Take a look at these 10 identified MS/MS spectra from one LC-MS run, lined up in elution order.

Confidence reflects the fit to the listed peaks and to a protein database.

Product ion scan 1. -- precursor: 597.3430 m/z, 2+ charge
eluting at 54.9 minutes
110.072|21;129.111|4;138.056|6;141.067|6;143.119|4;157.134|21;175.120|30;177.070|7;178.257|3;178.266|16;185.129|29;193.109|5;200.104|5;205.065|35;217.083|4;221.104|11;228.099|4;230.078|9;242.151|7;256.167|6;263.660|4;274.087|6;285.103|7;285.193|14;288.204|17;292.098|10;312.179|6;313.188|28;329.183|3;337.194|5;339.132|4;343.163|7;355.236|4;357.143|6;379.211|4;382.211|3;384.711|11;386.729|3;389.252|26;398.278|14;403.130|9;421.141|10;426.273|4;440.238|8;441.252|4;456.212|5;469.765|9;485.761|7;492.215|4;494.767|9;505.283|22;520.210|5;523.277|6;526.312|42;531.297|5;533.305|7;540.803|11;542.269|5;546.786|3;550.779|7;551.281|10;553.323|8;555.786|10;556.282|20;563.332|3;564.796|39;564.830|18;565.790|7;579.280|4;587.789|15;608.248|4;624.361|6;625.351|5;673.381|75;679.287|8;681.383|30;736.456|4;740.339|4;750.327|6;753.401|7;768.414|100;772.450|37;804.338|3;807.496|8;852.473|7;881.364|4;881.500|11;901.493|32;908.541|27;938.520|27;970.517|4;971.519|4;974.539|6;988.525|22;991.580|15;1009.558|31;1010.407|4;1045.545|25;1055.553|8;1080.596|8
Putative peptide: IAAGISGAIQHR
Confidence in the match: confident, 99%
Modified residues: none
Peptide ends: one end was not made by the enzyme
Marked peaks:
- 768.41: y7
- 1009.56: y10
- 681.38: y6
- 175.12: y1
- 185.13: b2
- 313.19: b4
- 938.52: y9
- 505.28: y10++
- 157.13: a2
- 110.07: immonium H
- 285.19: a4
- 398.28: a5
- 540.80: y11++
- 881.50: y8
- 384.71: y7++
- 469.77: y9++
- 440.24: y3
- 1080.60: y11
- 553.32: y4
- 242.15: int. AGI
- 312.18: y2
- 256.17: b3
- 624.36: y5
- 200.10: int. AAG
- 426.27: b5
- 441.25: y8++
- 379.21: int. IQH
- 329.18: int. AGIS

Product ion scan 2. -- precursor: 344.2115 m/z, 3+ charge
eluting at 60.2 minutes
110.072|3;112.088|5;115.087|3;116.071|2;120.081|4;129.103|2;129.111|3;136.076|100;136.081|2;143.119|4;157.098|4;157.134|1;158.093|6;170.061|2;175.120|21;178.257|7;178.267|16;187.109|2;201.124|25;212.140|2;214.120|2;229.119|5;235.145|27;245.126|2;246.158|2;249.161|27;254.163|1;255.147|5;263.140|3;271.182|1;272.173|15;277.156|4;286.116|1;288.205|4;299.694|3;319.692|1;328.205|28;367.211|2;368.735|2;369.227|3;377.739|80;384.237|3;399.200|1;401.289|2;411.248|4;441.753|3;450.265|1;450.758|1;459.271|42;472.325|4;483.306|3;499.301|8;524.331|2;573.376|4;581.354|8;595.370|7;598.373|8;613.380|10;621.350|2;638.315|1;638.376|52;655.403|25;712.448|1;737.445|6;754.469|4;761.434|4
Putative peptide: LYVGGLRPR
Confidence in the match: confident, 99%
Modified residues: none
Peptide ends: one end was not made by the enzyme
Marked peaks:
- 136.08: immonium Y
- 377.74: y7++
- 638.38: y6-NH3
- 459.27: y8++
- 328.21: y6++
- 235.15: int. YV-CO
- 249.16: a2
- 655.40: y6
- 175.12: y1
- 272.17: y2
- 581.35: y5-NH3
- 737.45: y7-NH3
- 158.09: y1-NH3
- 255.15: y2-NH3
- 112.09: immonium R-NH3
- 411.25: y3-NH3
- 754.47: y7
- 157.10: int. VG
- 277.16: b2
- 384.24: int. GGLR
- 369.23: y7-NH3++
- 299.69: y5++
- 263.14: int. YV
- 524.33: y4-NH3
- 214.12: int. VGG
- 129.10: int. VG-CO
- 319.69: y6-NH3++
- 271.18: y4++
- 450.76: y8-NH3++
- 254.16: y2-H2O

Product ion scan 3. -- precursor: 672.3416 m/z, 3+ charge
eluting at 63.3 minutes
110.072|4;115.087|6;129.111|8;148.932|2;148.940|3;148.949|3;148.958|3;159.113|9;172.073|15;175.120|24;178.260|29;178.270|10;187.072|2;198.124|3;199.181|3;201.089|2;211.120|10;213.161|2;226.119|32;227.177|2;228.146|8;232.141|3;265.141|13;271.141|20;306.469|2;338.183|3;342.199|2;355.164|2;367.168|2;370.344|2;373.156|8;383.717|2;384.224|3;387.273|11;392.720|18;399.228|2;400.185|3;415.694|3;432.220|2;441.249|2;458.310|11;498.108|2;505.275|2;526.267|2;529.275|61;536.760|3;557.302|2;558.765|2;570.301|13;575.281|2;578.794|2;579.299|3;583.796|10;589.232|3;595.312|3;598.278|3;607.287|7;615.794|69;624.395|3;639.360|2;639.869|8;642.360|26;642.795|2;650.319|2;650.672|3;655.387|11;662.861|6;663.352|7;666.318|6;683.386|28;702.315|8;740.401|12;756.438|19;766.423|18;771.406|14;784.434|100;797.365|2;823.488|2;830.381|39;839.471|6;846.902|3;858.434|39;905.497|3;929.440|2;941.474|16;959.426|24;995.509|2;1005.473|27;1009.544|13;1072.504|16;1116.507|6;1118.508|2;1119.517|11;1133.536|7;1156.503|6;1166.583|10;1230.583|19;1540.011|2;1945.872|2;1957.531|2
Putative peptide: ARPGSTITPQM[Oxidation]SELPQER isolated at M+1
Confidence in the match: confident, 99%
Modified residues: oxidation on M11
Marked peaks:
- 784.43: b8
- 615.79: y10++
- 529.28: y4
- 858.43: y7
- 226.12: int. PQ
- 683.39: b7
- 1005.47: y8
- 642.36: y5
- 175.12: y1
- 756.44: a8
- 1230.58: y10
- 392.72: b8++
- 766.42: b8-H2O
- 941.47: y8-CH4SO
- 771.41: y6
- 1009.54: b10
- 265.14: y4++
- 570.30: b6
- 655.39: a7
- 583.80: y10-CH4SO++
- 1166.58: y10-CH4SO
- 211.12: b2-NH3
- 702.32: int. PQM[Oxidation]SEL
- 373.16: int. PQM[Oxidation]
- 228.15: b2
- 607.29: y10-NH3++
- 1133.54: y9
- 1116.51: y9-NH3
- 666.32: y11++
- 579.30: b11++ 13C
- 650.67: prec-CH4SO+++
- 589.23: int. PQM[Oxidation]SE
- 198.12: int. PQ-CO
- 383.72: b8-H2O++
- 578.79: b11++
- 355.16: int. PQE
- 441.25: b9++
- 342.20: b7++
- 505.28: b10++
- 432.22: y3

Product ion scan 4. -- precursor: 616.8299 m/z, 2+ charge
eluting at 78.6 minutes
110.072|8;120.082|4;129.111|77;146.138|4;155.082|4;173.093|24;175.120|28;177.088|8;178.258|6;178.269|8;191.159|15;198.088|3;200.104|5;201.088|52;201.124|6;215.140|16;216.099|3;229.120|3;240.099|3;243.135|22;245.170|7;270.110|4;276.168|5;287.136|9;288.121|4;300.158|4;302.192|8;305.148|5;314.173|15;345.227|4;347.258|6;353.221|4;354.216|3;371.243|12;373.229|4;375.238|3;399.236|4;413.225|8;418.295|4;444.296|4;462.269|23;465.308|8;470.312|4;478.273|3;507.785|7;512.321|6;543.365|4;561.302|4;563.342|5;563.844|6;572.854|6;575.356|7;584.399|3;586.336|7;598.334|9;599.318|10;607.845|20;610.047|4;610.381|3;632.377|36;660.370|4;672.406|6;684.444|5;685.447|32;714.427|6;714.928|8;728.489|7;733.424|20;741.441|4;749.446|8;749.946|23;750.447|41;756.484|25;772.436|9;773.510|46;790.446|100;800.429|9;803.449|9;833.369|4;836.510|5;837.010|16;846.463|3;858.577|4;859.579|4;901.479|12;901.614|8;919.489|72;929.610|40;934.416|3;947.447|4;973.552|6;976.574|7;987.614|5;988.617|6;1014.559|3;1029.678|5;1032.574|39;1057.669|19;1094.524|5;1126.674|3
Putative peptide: AQ[Deamidated]LEGTGISVTR
Confidence in the match: confident, 98%
Modified residues: deamidation on Q2
Marked peaks:
- 790.45: y8
- 919.49: y9
- 201.09: b2
- 1032.57: y10
- 632.38: y6
- 175.12: y1
- 173.09: a2
- 462.27: y4
- 733.42: y7
- 314.17: b3
- 901.48: y9-H2O
- 772.44: y8-H2O
- 575.36: y5
- 507.79: y10-H2O++
- 276.17: y2
- 300.16: int. LEG
- 270.11: int. EGT-H2O
- 288.12: int. EGT
- 1014.56: y10-H2O
- 216.10: int. GTG
- 198.09: int. GTG-H2O
- 375.24: y3

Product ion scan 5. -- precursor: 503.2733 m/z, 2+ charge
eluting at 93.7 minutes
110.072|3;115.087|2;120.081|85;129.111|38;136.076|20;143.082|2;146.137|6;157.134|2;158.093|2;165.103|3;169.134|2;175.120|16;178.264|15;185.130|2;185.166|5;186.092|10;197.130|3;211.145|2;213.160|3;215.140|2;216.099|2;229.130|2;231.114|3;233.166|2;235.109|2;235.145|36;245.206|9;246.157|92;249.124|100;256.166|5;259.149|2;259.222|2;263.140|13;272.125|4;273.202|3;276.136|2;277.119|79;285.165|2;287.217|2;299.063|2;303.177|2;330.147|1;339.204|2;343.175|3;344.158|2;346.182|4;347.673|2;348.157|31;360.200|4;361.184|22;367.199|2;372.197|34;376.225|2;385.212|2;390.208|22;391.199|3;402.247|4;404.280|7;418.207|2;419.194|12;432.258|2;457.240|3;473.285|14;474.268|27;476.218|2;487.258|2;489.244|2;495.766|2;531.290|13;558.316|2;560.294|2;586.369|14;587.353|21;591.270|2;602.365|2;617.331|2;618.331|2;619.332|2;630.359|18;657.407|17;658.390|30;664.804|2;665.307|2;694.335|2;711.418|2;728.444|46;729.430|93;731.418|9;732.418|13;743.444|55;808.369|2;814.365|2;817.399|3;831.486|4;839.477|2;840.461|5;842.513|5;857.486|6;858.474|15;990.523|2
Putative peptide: FEAAILN[Deamidated]AR
Confidence in the match: confident, 99%
Modified residues: deamidation on N7
Marked peaks:
- 249.12: a2
- 729.43: y7
- 246.16: y2
- 120.08: immonium F
- 277.12: b2
- 348.16: b3
- 658.39: y6
- 474.27: y4
- 361.18: y3
- 587.35: y5
- 175.12: y1
- 858.47: y8
- 419.19: b4
- 840.46: y8-H2O
- 256.17: int. AAI
- 272.13: int. EAA
- 343.18: y3-H2O
- 391.20: a4
- 457.24: y4-NH3
- 344.16: y3-NH3
- 157.13: int. AI-CO
- 143.08: int. AA
- 185.13: int. AI
- 115.09: int. AA-CO
- 385.21: int. EAAI
- 229.13: y2-NH3
- 158.09: y1-NH3
- 330.15: b3-H2O

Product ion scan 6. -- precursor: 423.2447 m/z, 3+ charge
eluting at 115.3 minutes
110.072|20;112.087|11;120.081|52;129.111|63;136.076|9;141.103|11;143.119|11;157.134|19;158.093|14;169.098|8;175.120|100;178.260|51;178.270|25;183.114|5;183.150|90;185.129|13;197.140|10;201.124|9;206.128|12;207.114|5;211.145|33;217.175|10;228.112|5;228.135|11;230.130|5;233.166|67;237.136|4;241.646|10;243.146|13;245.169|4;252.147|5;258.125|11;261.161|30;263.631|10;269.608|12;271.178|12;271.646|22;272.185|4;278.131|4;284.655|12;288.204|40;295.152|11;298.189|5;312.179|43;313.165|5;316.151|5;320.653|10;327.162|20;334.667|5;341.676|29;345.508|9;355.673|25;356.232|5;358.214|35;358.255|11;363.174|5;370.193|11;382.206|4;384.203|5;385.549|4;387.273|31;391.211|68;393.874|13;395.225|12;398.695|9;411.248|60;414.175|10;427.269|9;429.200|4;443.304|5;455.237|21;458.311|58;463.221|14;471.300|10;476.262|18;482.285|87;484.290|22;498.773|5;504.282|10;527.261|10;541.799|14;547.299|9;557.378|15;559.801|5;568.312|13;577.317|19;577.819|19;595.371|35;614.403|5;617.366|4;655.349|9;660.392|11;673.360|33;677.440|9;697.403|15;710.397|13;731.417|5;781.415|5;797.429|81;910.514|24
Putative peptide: PIFLSDLAVHR
Confidence in the match: confident, 99%
Modified residues: none
Marked peaks:
- 175.12: y1
- 183.15: a2
- 482.29: y4
- 797.43: y7
- 233.17: int. IF-CO
- 411.25: y3
- 120.08: immonium F
- 312.18: y2
- 595.37: y5
- 358.21: b3
- 211.15: b2
- 673.36: b6
- 261.16: int. IF
- 910.51: y8
- 110.07: immonium H
- 157.13: int. LA-CO
- 463.22: int. FLSD
- 158.09: y1-NH3
- 185.13: int. LA
- 710.40: y6
- 206.13: y3++
- 295.15: y2-NH3
- 112.09: immonium R-NH3
- 471.30: b4
- 241.65: y4++
- 201.12: int. LS
- 655.35: b6-H2O
- 298.19: y5++
- 443.30: a4
- 183.11: int. LS-H2O
- 316.15: int. LSD
- 237.14: int. VH

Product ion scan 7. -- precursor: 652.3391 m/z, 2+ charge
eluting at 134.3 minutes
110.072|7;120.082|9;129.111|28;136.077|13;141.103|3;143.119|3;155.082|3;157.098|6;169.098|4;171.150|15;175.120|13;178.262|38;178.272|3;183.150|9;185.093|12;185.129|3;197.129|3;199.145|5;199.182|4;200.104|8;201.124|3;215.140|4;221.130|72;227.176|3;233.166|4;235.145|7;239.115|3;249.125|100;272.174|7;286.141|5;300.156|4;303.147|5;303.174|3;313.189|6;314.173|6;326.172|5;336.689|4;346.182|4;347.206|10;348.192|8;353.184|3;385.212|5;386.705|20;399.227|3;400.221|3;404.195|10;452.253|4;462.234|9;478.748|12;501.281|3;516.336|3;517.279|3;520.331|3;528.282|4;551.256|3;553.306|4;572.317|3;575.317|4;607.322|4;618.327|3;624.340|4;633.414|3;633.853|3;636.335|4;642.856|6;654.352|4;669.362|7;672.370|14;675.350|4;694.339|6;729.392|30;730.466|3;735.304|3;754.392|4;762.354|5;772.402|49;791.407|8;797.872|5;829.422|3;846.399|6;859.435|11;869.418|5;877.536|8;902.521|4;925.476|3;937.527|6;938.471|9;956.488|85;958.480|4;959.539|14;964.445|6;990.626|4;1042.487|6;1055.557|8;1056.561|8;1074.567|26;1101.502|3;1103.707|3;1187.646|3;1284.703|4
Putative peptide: TFVPSPGTITHF
Confidence in the match: confident, 99%
Modified residues: none
Peptide ends: one end was not made by the enzyme
Marked peaks:
- 249.13: b2
- 956.49: y9
- 221.13: a2
- 772.40: y7
- 386.71: y7++
- 478.75: y9++
- 185.09: int. PS
- 859.44: y8
- 404.20: y3
- 120.08: immonium F
- 938.47: y9-H2O
- 1056.56: y10 13C
- 348.19: b3
- 1055.56: y10
- 110.07: immonium H
- 157.10: int. PS-CO
- 303.15: y2
- 607.32: int. PGTITH
- 528.28: y10++
- 675.35: y6
- 215.14: int. TI
- 754.39: y7-H2O
- 155.08: int. PG
- 517.28: y4
- 239.12: int. TH
- 197.13: int. VP
- 618.33: y5

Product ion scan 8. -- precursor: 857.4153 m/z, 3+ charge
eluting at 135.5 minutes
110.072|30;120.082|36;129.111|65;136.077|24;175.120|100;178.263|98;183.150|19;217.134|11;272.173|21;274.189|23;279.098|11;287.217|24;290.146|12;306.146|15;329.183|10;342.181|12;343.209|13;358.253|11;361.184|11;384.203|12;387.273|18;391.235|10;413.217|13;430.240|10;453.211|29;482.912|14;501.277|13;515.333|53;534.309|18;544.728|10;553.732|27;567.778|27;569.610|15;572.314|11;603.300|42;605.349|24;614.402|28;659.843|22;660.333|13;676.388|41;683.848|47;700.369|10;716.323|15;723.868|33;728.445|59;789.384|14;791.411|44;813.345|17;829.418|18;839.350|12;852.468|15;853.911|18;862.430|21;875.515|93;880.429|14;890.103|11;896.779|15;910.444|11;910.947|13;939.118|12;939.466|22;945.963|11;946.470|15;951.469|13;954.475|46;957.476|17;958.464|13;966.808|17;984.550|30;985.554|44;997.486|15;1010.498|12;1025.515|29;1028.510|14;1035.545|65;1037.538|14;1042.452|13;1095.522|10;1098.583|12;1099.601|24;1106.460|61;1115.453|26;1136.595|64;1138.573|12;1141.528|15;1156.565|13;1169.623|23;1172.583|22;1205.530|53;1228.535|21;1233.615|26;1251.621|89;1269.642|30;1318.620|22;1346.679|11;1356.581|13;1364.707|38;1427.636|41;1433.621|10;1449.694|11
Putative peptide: FVHQGM[Oxidation]TSSDVLDTC[Carbamidomethyl]FNVQLVR isolated at M+1
Confidence in the match: confident, 99%
Modified residues: oxidation on M6 and carbamidomethylation on C15
Marked peaks:
- 175.12: y1
- 875.52: y7
- 1251.62: y10
- 1035.55: y8
- 1136.60: y9
- 1106.46: b10
- 728.45: y6
- 1205.53: b11
- 515.33: y4
- 1364.71: y11
- 120.08: immonium F
- 110.07: immonium H
- 614.40: y5
- 553.73: b10++
- 1233.62: y10-H2O
- 274.19: y2
- 1318.62: b12
- 387.27: y3
- 1141.53: b11-CH4SO
- 716.32: b6
- 384.20: b3
- 839.35: b15-NH3++
- 342.18: int. NVQ
- 544.73: b10-H2O++

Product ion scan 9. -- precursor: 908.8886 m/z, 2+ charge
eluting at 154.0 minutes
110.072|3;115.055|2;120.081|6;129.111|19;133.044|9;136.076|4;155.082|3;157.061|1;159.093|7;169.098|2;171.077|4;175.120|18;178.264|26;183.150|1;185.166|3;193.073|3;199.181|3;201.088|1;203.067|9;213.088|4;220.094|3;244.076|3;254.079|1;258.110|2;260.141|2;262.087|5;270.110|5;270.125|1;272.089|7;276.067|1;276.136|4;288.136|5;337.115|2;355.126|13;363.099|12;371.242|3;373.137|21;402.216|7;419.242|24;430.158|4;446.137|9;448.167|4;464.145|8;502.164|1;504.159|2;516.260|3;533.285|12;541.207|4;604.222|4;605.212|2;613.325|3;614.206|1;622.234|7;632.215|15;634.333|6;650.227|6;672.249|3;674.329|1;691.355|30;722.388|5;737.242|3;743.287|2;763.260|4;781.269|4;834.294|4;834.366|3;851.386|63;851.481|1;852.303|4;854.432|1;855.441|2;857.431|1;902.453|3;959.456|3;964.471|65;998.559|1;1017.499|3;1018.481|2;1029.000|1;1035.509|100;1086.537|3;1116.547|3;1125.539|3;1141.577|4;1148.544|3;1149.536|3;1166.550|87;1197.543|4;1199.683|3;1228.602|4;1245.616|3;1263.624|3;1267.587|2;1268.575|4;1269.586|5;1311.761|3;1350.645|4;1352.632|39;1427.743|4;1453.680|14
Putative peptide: SDC[Carbamidomethyl]TWMALC[Carbamidomethyl]GTNPFR isolated at M+1
Confidence in the match: confident, 99%
Modified residues: carbamidomethylation on C3 and carbamidomethylation on C9
Marked peaks:
- 1035.51: y9
- 1166.55: y10
- 964.47: y8
- 851.39: y7
- 1352.63: y11
- 691.36: y6
- 419.24: y3
- 175.12: y1
- 632.22: b5-H2O
- 1453.68: y12
- 363.10: b3
- 533.29: y4
- 203.07: b2
- 133.04: immonium C(cam)
- 446.14: b4-H2O
- 464.15: b4
- 159.09: immonium W
- 622.23: a5
- 402.22: y3-NH3
- 650.23: b5
- 634.33: y5
- 120.08: immonium F
- 288.14: int. TW
- 262.09: int. C[Carbamidomethyl]T
- 834.29: b7-H2O
- 448.17: int. C[Carbamidomethyl]TW
- 763.26: b6-H2O
- 781.27: b6
- 852.30: b7
- 430.16: int. C[Carbamidomethyl]TW-H2O
- 244.08: int. C[Carbamidomethyl]T-H2O
- 1017.50: y9-H2O
- 516.26: y4-NH3
- 834.37: y7-NH3
- 1148.54: y10-H2O
- 1018.48: y9-NH3
- 260.14: int. TW-CO
- 270.13: int. TW-H2O
- 674.33: y6-NH3
- 276.07: int. DC[Carbamidomethyl]

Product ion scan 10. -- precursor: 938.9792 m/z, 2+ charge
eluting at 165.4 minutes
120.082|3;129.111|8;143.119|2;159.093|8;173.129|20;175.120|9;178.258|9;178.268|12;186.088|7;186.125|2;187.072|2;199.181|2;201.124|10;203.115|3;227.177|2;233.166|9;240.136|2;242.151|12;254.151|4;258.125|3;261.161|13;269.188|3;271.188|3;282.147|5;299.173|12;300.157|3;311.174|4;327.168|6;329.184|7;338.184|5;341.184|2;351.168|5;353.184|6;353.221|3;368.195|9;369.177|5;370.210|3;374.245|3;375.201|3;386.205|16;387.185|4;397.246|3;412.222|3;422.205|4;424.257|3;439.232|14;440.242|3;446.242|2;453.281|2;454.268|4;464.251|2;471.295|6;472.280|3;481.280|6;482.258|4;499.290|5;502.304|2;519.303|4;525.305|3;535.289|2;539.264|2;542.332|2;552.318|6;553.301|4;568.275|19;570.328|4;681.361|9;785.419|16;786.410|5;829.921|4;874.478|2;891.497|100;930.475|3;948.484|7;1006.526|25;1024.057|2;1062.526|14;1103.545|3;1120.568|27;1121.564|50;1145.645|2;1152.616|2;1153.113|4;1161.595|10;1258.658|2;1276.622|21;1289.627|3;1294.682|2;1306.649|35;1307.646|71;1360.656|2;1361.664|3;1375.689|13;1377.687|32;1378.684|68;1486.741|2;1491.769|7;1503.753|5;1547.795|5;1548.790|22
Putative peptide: SLQGLAWN[Deamidated]DPIIETYR
Confidence in the match: probable, 95%
Modified residues: deamidation on N8
Marked peaks:
- 891.50: y7
- 1121.56: y9
- 1006.53: y8
- 1548.79: y13
- 173.13: a2
- 568.28: y4
- 386.21: b4
- 439.23: y3
- 242.15: int. LQ
- 299.17: int. LQG
- 201.12: b2
- 681.36: y5
- 368.20: b4-H2O
- 175.12: y1
- 159.09: immonium W
- 1491.77: y12
- 186.09: int. QG
- 329.18: b3
- 471.30: a5
- 552.32: b6-H2O
- 481.28: b5-H2O
- 338.18: y2
- 369.18: b4-NH3
- 499.29: b5
- 570.33: b6
- 311.17: b3-H2O
- 553.30: b6-NH3
- 422.21: y3-NH3
- 829.92: y14-H2O++
- 1289.63: y10-H2O
- 258.13: int. AW
- 1103.55: y9-H2O
- 370.21: int. QGLA
- 1361.66: y11-H2O 13C
- 930.48: prec-NH3++
- 874.48: y7-NH3
- 1360.66: y11-H2O
- 542.33: a6
- 199.18: int. II-CO
- 227.18: int. II

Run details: The sample comes from Rhizobium etli CFN 42. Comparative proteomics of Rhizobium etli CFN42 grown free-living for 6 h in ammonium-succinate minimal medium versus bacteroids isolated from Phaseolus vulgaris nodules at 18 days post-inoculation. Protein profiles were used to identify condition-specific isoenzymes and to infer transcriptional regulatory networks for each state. The sample: strain: CFN42; material: bacteroids from root nodules; setting: symbiosis with Phaseolus vulgaris; time: 18 days post-inoculation. The sample was digested using trypsin. Instrument and fragmentation method: LTQ, HCD.